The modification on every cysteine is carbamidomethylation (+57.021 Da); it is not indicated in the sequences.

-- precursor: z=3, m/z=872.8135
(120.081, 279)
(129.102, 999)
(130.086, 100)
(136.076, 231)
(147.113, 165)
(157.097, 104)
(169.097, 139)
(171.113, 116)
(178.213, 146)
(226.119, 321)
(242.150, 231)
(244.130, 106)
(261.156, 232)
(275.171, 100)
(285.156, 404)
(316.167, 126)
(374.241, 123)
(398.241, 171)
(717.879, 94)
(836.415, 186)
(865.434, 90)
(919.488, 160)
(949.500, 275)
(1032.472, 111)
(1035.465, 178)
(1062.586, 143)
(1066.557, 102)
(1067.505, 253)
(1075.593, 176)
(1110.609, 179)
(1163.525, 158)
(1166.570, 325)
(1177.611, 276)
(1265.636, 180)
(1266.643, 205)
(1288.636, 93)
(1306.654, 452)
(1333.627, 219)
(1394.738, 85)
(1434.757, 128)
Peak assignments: nothing assigned
ID: unknown

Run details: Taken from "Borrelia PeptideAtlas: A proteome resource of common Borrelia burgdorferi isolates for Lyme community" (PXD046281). The sample was obtained from Borreliella burgdorferi. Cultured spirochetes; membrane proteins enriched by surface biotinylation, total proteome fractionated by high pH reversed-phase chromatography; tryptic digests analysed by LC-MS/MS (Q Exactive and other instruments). Sample details: run type: fraction series; strain: B31-5A4; extract: total proteome, high pH reversed-phase fractionation; fraction: fraction 9.